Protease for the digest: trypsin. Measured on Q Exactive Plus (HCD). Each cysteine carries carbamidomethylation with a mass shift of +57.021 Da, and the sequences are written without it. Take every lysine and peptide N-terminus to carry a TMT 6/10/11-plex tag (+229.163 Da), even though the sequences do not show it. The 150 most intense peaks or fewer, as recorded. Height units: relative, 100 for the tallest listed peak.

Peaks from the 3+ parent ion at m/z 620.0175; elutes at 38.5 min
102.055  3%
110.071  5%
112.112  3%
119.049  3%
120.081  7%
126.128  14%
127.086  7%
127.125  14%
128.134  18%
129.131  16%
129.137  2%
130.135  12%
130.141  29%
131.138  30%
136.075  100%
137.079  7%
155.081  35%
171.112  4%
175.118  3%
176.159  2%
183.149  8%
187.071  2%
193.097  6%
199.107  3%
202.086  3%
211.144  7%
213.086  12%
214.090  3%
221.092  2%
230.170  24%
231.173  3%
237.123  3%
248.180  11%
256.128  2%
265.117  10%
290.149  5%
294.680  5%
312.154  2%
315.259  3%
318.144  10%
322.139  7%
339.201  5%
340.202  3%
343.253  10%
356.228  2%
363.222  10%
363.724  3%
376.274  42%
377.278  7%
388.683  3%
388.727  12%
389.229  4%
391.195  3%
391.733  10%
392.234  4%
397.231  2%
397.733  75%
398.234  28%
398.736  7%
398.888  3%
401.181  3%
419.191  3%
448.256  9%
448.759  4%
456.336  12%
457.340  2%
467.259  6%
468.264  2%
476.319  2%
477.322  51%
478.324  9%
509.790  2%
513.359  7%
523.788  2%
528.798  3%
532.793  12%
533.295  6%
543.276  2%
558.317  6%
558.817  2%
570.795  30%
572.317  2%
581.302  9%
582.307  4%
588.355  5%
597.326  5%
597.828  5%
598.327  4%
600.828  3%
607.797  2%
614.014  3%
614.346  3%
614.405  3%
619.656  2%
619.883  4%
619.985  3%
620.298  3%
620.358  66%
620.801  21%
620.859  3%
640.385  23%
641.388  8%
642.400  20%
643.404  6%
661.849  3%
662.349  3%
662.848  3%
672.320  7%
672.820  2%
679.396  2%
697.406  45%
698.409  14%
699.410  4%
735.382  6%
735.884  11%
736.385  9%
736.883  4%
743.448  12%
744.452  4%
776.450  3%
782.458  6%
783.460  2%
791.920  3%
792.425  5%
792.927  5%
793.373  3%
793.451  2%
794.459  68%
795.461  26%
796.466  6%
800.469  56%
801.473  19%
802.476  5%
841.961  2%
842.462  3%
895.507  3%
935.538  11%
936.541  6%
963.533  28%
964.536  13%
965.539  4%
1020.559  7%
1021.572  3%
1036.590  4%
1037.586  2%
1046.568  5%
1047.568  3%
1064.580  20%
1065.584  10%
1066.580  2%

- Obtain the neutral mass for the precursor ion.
  Subtract 1.00728 from the m/z and multiply the result by 3: 1857.031 Da.

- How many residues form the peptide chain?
  13 amino acid residues.

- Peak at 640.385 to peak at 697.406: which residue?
  With a residue mass of 57.021, glycine (G) matches the gap of 57.021.

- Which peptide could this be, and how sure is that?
  LLGETGYTPGYTK
Confidence: 99%

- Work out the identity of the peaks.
  102.055 imm E, 126.128 reporter ion, 127.086 internal PG-28, 127.125 reporter ion, 128.134 reporter ion, 129.131 reporter ion, 129.137 reporter ion, 130.135 reporter ion, 130.141 reporter ion, 131.138 reporter ion, 136.075 imm Y, 137.079 imm Y isotope, 155.081 internal PG, 171.112 internal LG, 187.071 internal GE, 193.097 internal GY-28, 199.107 internal TP, 221.092 internal GY, 230.170 tag ion, 231.173 tag ion isotope, 237.123 internal YT-28, 256.128 internal TPG, 265.117 internal YT, 315.259 a1, 318.144 internal PGY, 322.139 internal TGY, 343.253 b1, 376.274 y1, 377.278 y1 isotope, 388.727 y5-18^2+, 389.229 y5-18^2+ isotope, 397.733 y5^2+, 398.234 y5^2+ isotope, 398.736 y5^2+ 2nd isotope, 419.191 internal GYTP, 448.256 y6^2+, 448.759 y6^2+ isotope, 456.336 b2, 457.340 b2 isotope, 477.322 y2, 478.324 y2 isotope, 513.359 b3, 614.014 p-18^3+, 614.346 p-18^3+ isotope, 614.405 a4, 640.385 y3, 641.388 y3 isotope, 642.400 b4, 643.404 b4 isotope, 679.396 y4-18, 697.406 y4, 698.409 y4 isotope, 699.410 y4 2nd isotope, 743.448 b5, 744.452 b5 isotope, 776.450 y5-18, 782.458 b6-18, 783.460 b6-18 isotope, 794.459 y5, 795.461 y5 isotope, 796.466 y5 2nd isotope, 800.469 b6, 801.473 b6 isotope, 802.476 b6 2nd isotope, 895.507 y6, 935.538 a7, 936.541 a7 isotope, 963.533 b7, 964.536 b7 isotope, 965.539 b7 2nd isotope, 1036.590 a8, 1037.586 a8 isotope, 1046.568 b8-18, 1047.568 b8-18 isotope, 1064.580 b8, 1065.584 b8 isotope, 1066.580 b8 2nd isotope

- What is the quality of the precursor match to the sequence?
  Using the theoretical m/z of 620.0169, one obtains an error of +0.9 ppm.